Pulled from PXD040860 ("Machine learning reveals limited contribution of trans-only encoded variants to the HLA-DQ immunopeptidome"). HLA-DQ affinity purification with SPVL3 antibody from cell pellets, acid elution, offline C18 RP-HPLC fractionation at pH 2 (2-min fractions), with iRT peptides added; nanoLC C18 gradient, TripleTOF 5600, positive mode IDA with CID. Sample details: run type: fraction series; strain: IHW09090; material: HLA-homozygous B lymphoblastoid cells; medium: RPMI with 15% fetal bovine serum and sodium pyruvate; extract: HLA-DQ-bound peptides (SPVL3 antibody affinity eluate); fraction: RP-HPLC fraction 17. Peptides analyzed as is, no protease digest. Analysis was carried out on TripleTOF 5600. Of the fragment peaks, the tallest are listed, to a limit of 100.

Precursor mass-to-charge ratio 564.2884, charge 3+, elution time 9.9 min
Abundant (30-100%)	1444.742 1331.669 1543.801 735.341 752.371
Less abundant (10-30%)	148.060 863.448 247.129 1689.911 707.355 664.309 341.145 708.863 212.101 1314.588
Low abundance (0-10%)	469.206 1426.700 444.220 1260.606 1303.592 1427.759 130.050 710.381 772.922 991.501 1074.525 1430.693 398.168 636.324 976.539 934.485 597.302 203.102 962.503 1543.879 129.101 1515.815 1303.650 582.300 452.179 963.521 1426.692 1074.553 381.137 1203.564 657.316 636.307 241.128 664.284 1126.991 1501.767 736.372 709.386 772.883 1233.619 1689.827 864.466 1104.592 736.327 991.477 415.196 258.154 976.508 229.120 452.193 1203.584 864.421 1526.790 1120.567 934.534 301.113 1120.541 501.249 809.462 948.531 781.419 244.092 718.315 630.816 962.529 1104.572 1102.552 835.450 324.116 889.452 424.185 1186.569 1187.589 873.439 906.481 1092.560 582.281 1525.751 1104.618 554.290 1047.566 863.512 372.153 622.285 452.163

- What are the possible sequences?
  1. TRGEGYAKPNEGAIVE [0.99]

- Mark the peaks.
  130.050: y1-H2O
148.060: y1
229.120: y2-H2O
241.128: b2-NH3
244.092: internal NE
247.129: y2
258.154: b2
341.145: internal PNE
372.153: internal NEGA
398.168: internal PNEG
444.220: b4
469.206: internal PNEGA
501.249: b5
622.285: b12-NH3²⁺
630.816: b12²⁺
657.316: b13-H2O²⁺
664.309: b6
707.355: a7
718.315: b7-NH3
735.341: b7
835.450: a8
863.448: b8
1074.525: b10
1186.569: b11-NH3
1203.584: b11
1260.606: b12
1314.588: b13-NH3
1426.700: b14-H2O
1444.742: b14
1525.751: b15-H2O
1526.790: b15-NH3
1543.801: b15

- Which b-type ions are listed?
  b2, b4, b5, b6, b7, b8, b10, b11, b12, b14 and b15.